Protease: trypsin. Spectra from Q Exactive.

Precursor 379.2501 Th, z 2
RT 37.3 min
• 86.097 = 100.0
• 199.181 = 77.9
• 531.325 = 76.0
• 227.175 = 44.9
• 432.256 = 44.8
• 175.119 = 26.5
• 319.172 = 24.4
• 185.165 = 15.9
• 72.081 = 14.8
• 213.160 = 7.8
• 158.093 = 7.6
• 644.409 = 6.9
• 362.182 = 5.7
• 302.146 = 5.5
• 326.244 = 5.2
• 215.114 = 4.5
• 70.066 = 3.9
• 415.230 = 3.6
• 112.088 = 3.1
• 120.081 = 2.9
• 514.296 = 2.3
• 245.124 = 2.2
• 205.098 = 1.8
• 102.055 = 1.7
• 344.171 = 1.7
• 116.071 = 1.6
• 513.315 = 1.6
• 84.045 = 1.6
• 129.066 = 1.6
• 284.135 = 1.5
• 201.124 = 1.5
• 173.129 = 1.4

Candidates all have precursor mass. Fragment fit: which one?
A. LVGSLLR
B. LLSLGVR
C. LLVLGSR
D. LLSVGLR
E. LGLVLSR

C (LLVLGSR). b and y ions matched: 3 for A, 4 for B, 7 for C, 4 for D and 2 for E.

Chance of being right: 99%
Explained peaks:
72.081,imm V
86.097,imm L/I
112.088,imm R-NH3
158.093,y1-NH3
175.119,y1
185.165,internal LV-CO
199.181,a2
213.160,internal LV
227.175,b2
245.124,y2-NH3
302.146,y3-NH3
319.172,y3
326.244,b3
415.230,y4-NH3
432.256,y4
513.315,y5-H2O
514.296,y5-NH3
531.325,y5
644.409,y6